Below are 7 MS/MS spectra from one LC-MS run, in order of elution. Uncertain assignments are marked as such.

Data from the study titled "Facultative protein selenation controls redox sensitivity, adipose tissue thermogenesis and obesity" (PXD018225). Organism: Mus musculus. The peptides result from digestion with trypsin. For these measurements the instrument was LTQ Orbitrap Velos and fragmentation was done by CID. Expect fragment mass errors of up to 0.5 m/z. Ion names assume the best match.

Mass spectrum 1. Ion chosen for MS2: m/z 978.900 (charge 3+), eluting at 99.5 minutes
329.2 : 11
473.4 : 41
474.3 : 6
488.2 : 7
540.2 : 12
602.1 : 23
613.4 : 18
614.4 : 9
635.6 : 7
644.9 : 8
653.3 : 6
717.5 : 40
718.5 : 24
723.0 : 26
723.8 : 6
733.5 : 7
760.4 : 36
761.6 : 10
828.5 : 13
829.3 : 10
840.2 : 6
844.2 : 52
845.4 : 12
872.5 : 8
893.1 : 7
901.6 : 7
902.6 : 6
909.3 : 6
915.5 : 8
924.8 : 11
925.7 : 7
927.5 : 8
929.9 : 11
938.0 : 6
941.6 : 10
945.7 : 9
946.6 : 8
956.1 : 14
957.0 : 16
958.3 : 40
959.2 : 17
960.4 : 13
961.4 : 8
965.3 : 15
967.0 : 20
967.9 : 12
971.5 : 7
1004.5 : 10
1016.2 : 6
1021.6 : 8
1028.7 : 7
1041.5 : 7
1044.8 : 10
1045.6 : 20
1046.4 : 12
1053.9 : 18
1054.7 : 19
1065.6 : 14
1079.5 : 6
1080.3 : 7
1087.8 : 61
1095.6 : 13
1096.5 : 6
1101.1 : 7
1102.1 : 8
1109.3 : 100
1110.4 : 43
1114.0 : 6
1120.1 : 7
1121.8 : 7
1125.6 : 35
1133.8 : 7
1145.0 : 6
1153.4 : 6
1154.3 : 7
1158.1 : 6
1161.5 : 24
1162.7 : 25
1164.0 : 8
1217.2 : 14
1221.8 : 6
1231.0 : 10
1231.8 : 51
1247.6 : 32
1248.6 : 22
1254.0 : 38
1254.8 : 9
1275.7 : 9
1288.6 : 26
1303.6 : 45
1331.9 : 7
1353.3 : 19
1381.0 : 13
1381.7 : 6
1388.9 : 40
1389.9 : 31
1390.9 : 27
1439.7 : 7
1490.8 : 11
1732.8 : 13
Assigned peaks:
- y_2, 473.4
- y_4, 717.5
- y_6^2, 602.1
- y_7, 1331.9
- y_8^2, 723.0
- y_10^2, 844.2
- y_11^2, 901.6
- y_14^2, 1087.8
- y_15^2, 1161.5
- y_17^2, 1254.0
- y_18^2, 1303.6
- b_1, 329.2
- b_4, 613.4
- b_5, 760.4
- b_7, 1004.5
- b_8, 1133.8
- b_11, 1490.8
- b_13, 1732.8
- b_14^2, 1045.6
- b_15^2, 1109.3
- b_16^2, 1158.1
- b_17^2, 1231.8
- y_5-NH3, 828.5
- y_2 isotope, 474.3
- b_4 isotope, 614.4
- y_4 isotope, 718.5
- b_5 isotope, 761.6
Proposed sequence: (+229.16)-VVGQFPFQ(+0.98)DIELEK(+229.16)QPFPK(+229.16)
Confidence: likely
Other possibilities: (+229.16)-VVGQFPFQDIELEK(+229.16)QPFPK(+229.16) at M+1 [unlikely]
A deamidated peptide is hard to tell from a heavier isotope of the unmodified one.
Protein match: Exocyst complex component 6B (Exoc6b, A6H5Z3)
Taxon: Mus musculus
Neutral mass: 2933.678 Da

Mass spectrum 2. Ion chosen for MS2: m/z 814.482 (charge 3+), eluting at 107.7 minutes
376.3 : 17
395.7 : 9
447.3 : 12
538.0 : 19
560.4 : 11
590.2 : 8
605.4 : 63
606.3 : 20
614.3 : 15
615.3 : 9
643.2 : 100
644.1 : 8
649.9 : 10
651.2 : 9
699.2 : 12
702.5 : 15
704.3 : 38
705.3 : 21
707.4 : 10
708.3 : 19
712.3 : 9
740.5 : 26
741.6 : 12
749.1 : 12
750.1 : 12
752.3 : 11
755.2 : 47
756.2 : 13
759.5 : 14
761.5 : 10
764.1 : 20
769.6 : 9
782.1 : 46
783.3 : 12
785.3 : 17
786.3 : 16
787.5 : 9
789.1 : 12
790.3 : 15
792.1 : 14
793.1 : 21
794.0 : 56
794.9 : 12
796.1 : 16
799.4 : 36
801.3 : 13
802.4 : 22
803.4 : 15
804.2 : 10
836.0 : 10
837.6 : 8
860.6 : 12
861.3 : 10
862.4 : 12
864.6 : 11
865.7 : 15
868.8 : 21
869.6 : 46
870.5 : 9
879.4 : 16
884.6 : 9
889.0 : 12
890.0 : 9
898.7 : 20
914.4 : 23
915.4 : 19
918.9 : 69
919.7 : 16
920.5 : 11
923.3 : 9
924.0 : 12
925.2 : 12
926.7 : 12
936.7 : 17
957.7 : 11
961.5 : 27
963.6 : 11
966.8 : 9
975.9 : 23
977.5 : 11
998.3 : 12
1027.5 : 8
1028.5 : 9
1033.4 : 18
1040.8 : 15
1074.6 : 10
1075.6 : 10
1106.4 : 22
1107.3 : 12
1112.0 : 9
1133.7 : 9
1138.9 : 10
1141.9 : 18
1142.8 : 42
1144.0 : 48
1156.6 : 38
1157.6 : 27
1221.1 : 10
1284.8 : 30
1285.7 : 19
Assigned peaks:
- y_1, 376.3
- y_3, 961.5
- y_4, 1074.6
- y_6, 1284.8
- y_6^2, 643.2
- y_7^2, 707.4
- y_8^2, 764.1
- y_11^2, 918.9
- y_13^2, 1040.8
- b_3, 605.4
- b_4, 704.3
- b_6, 914.4
- b_7, 1027.5
- b_8, 1156.6
- b_11^2, 740.5
- b_3 isotope, 606.3
- b_4 isotope, 705.3
- b_8 isotope, 1157.6
- y_6 isotope, 1285.7
Proposed sequence: (+229.16)-MEDVPLLEPLIC(+125.05)K(+229.16)K(+229.16) at M+1
Confidence: confident
Modified residues: a TMT 6/10/11-plex tag on the N-terminus, N-ethylmaleimide on C12, a TMT 6/10/11-plex tag on K13 and a TMT 6/10/11-plex tag on K14
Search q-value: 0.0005
Neutral mass: 2440.424 Da (M+1 peak)

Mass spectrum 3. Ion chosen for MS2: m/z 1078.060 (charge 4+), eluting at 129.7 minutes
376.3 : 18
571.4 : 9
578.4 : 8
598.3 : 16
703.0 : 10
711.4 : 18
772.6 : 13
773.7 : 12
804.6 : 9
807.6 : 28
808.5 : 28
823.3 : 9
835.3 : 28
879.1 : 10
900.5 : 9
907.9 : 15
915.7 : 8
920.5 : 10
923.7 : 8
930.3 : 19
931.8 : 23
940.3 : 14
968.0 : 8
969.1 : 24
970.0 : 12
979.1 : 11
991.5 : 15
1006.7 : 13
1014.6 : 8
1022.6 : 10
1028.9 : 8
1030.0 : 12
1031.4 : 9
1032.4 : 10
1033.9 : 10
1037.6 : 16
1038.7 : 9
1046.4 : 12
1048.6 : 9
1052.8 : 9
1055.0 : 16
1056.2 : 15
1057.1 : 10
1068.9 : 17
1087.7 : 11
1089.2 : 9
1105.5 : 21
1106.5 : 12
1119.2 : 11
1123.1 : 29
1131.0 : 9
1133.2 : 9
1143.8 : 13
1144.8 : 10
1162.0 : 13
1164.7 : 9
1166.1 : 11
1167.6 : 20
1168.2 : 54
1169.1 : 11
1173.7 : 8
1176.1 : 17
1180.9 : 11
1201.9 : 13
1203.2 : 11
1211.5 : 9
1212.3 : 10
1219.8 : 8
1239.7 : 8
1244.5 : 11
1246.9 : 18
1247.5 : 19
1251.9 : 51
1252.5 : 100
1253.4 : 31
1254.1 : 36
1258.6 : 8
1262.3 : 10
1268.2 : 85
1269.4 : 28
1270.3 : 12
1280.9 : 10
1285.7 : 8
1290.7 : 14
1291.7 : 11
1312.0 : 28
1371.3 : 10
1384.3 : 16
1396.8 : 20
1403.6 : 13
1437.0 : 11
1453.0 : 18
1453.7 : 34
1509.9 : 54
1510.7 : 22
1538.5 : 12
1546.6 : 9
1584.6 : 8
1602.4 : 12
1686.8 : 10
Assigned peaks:
- y_1, 376.3
- y_3, 578.4
- y_5, 807.6
- y_6, 920.5
- y_7, 1048.6
- y_8, 1105.5
- y_10, 1290.7
- y_11, 1403.6
- b_15^2, 923.7
- b_16^2, 1037.6
- b_17^2, 1119.2
- b_18^2, 1176.1
- b_22^2, 1396.8
- b_23^2, 1453.7
- b_24^2, 1509.9
- b_25^2, 1538.5
- b_26^2, 1602.4
- y_8-H2O, 1087.7
- y_8 isotope, 1106.5
- y_10 isotope, 1291.7
Proposed sequence: (+229.16)-VVPENLGLQEGTHELC(+125.05)YNAAC(+125.05)ALIGQGQLTQAMK(+229.16) at M+1
Confidence: confident
Modified residues: a TMT 6/10/11-plex tag on the N-terminus, N-ethylmaleimide on C16, N-ethylmaleimide on C21 and a TMT 6/10/11-plex tag on K34
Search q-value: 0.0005
Protein match: Signal recognition particle subunit SRP72 (Srp72, F8VQC1)
Taxon: Mus musculus
Neutral mass: 4308.211 Da (M+1 peak)

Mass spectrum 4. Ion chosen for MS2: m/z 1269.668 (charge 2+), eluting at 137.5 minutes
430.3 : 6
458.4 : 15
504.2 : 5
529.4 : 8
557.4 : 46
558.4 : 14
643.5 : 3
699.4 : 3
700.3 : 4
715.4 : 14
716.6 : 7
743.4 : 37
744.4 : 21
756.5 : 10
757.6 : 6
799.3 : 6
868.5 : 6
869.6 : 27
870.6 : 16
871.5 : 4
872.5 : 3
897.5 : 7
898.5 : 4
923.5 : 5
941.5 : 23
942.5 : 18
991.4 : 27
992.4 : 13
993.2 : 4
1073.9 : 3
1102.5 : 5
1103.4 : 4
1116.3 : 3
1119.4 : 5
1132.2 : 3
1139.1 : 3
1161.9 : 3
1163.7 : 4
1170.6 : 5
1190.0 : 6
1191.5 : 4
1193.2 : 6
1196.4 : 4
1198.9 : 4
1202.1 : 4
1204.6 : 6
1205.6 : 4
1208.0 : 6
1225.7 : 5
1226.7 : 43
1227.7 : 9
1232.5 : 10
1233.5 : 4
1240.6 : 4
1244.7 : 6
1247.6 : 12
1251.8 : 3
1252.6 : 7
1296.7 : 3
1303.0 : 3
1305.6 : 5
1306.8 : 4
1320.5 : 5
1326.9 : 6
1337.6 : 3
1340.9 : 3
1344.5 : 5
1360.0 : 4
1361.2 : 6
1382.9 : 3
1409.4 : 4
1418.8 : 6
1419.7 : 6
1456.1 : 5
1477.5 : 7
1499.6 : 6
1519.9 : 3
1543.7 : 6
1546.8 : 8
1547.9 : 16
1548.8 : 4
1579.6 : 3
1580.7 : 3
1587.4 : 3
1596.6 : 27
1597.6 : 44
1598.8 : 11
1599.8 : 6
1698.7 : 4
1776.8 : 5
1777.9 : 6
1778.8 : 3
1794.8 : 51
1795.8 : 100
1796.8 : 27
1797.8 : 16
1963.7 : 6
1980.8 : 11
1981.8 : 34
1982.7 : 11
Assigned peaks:
- y_3, 504.2
- y_7, 991.4
- y_8, 1119.4
- y_9, 1232.5
- y_12, 1499.6
- y_13, 1596.6
- y_15, 1794.8
- y_16, 1980.8
- b_2, 458.4
- b_3, 557.4
- b_4, 743.4
- b_6, 941.5
- b_10, 1305.6
- b_11, 1418.8
- b_12, 1546.8
- y_8-NH3, 1102.5
- y_15-H2O, 1776.8
- y_15-NH3, 1777.9
- b_6-H2O, 923.5
- a_2, 430.3
- a_3, 529.4
- a_4, 715.4
- b_3 isotope, 558.4
- b_4 isotope, 744.4
- y_7 isotope, 992.4
- y_8-NH3 isotope, 1103.4
- y_9 isotope, 1233.5
- b_10 isotope, 1306.8
- b_11 isotope, 1419.7
- y_15-NH3 isotope, 1778.8
Proposed sequence: (+229.16)-DLVWPTPPAVLQPFQDTC(+125.05)R at M+1
Confidence: probable
Modified residues: a TMT 6/10/11-plex tag on the N-terminus and N-ethylmaleimide on C18
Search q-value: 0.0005
Protein match: Unconventional myosin-Ig (Myo1g, Q5SUA5)
Taxon: Mus musculus
Neutral mass: 2537.321 Da (M+1 peak)

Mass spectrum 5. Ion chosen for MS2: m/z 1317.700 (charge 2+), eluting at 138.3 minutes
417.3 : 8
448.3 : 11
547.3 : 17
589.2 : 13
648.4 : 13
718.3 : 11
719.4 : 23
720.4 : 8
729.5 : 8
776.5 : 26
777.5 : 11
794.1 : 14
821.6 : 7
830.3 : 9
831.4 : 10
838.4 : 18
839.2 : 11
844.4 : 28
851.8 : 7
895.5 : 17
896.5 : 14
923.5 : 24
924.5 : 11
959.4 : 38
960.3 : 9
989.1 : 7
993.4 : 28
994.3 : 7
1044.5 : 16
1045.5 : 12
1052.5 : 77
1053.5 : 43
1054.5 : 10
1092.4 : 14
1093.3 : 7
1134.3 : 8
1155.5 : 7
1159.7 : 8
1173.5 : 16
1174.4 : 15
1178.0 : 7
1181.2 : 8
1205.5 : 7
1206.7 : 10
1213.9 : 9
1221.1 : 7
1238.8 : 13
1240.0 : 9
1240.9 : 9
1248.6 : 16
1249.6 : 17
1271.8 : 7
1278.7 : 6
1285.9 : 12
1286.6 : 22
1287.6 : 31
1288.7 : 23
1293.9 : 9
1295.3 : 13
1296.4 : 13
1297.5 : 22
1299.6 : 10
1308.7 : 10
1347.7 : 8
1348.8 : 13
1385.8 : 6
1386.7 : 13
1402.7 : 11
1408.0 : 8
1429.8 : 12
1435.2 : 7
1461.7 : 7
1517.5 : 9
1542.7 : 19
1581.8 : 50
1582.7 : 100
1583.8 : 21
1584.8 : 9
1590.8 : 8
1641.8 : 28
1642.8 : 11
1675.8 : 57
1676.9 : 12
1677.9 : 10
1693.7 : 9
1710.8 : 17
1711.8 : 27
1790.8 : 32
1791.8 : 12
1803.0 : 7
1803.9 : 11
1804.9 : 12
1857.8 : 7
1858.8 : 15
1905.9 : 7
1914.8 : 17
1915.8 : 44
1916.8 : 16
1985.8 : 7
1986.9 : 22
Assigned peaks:
- y_3, 417.3
- y_5, 589.2
- y_6, 718.3
- y_7, 831.4
- y_9, 1044.5
- y_10, 1173.5
- y_11, 1286.6
- y_12, 1385.8
- y_14, 1581.8
- y_15, 1710.8
- y_16, 1857.8
- y_17, 1914.8
- y_18, 1985.8
- y_18^2, 993.4
- b_2, 448.3
- b_3, 547.3
- b_4, 648.4
- b_5, 719.4
- b_6, 776.5
- b_7, 923.5
- b_8, 1052.5
- b_10, 1248.6
- b_11, 1347.7
- b_15, 1803.0
- b_16, 1915.8
- y_10-H2O, 1155.5
- a_7, 895.5
- a_14, 1675.8
- b_5 isotope, 720.4
- b_6 isotope, 777.5
- b_7 isotope, 924.5
- y_9 isotope, 1045.5
- b_8 isotope, 1053.5
- b_16 isotope, 1916.8
Proposed sequence: (+229.16)-SMVTAGFEPVVIENVLEGDELR at M+1
Confidence: confident
Modified residues: a TMT 6/10/11-plex tag on the N-terminus
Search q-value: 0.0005
Protein match: O-phosphoseryl-tRNA(Sec) selenium transferase (Sepsecs, Q6P6M7)
Taxon: Mus musculus
Neutral mass: 2633.385 Da (M+1 peak)

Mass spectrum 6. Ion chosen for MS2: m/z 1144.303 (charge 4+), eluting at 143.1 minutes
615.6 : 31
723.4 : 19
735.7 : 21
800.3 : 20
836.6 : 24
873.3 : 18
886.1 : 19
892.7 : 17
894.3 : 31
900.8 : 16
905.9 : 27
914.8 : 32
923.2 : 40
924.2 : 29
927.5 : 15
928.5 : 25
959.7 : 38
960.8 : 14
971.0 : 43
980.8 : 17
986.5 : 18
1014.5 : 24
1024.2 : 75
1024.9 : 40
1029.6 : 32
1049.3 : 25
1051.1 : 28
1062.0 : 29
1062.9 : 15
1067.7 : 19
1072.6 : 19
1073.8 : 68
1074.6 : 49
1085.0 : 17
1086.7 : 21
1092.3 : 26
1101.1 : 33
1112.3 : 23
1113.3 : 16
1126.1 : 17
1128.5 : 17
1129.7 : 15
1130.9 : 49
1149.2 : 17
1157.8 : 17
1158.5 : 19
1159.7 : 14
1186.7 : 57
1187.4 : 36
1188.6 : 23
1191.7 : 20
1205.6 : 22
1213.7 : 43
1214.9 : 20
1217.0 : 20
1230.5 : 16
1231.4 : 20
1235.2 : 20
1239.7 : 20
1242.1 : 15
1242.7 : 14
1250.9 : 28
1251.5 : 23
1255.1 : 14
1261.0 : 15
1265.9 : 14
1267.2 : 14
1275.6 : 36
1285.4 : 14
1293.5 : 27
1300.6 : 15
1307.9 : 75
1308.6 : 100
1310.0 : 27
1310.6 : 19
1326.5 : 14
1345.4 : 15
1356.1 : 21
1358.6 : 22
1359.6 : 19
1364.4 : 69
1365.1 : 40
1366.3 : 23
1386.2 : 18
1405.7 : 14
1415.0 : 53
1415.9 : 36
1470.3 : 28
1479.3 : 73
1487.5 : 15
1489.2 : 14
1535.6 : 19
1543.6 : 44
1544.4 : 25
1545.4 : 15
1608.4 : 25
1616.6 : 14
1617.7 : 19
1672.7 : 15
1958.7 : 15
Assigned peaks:
- y_16^2, 836.6
- y_17^2, 894.3
- y_18^2, 959.7
- y_19^2, 1024.2
- y_20^2, 1073.8
- y_22^2, 1186.7
- y_23^2, 1250.9
- y_24^2, 1307.9
- y_25^2, 1364.4
- y_26^2, 1415.0
- y_28^2, 1543.6
- y_28^3, 1029.6
- y_30^2, 1672.7
- b_5, 723.4
- b_7, 927.5
- b_8, 1014.5
- b_9, 1128.5
- b_11, 1358.6
- b_12, 1487.5
- b_13, 1616.6
- b_16, 1958.7
- y_27^3 or a_8, 986.5
- b_11 isotope, 1359.6
Proposed sequence: (+229.16)-STSMSGFSNTEEEQTLNQLLVEMDGMGTTDHVIVLASTNR at M+2
Confidence: possible
Other possibilities: (+229.16)-STSMSGFSNTEEEQTLN(+0.98)QLLVEMDGMGTTDHVIVLASTNR at M+1 [unlikely]; (+229.16)-STSMSGFSNTEEEQTLNQLLVEMDGMGTTDHVIVLASTN(+0.98)R at M+1 [unlikely]; (+229.16)-STSMSGFSN(+0.98)TEEEQTLNQLLVEMDGMGTTDHVIVLASTNR at M+1 [unlikely]
A deamidated peptide is hard to tell from a heavier isotope of the unmodified one.
Protein match: Mitochondrial inner membrane m-AAA protease component paraplegin (Spg7, Q3ULF4)
Taxon: Mus musculus
Neutral mass: 4573.183 Da (M+2 peak)

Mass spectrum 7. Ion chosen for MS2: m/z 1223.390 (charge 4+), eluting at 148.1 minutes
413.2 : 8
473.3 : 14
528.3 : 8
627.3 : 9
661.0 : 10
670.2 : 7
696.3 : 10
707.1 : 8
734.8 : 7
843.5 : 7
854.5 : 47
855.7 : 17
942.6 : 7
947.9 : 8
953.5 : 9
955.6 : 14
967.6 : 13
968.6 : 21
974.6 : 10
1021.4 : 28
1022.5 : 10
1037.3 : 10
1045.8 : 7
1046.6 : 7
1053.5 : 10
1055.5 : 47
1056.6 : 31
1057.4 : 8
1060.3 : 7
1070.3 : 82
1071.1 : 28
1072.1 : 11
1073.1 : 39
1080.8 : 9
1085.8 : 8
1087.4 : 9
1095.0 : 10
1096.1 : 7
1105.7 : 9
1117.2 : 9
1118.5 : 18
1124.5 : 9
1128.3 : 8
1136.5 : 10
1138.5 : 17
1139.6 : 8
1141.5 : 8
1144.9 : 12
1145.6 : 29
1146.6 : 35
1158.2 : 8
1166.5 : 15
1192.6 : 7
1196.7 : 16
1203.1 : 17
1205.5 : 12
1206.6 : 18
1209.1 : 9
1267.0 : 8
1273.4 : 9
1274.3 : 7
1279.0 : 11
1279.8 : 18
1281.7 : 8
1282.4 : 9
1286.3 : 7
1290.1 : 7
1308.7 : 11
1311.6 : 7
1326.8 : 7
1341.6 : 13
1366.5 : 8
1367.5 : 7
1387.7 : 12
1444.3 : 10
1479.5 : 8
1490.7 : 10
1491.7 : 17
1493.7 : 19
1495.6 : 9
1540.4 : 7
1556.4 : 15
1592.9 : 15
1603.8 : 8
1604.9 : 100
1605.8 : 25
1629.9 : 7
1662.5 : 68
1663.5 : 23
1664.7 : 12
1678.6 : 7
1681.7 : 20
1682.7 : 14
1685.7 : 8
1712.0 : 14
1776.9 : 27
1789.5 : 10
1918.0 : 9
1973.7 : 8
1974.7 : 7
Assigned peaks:
- y_4, 974.6
- y_15^2, 1085.8
- y_24^2, 1556.4
- y_25^2, 1604.9
- y_25^3, 1070.3
- y_26^2, 1662.5
- y_27^2, 1712.0
- y_28^2, 1776.9
- y_31^2, 1918.0
- b_6, 942.6
- b_7, 1055.5
- b_13, 1681.7
- y_3-H2O, 843.5
- b_7 isotope, 1056.6
- b_13 isotope, 1682.7
Proposed sequence: (+229.16)-QVQDLELPSVEVDPC(+125.05)GDAQAAAEGAVLGLYEYDDLK(+229.16)QK(+229.16) at M+1
Confidence: likely
Neutral mass: 4889.531 Da (M+1 peak)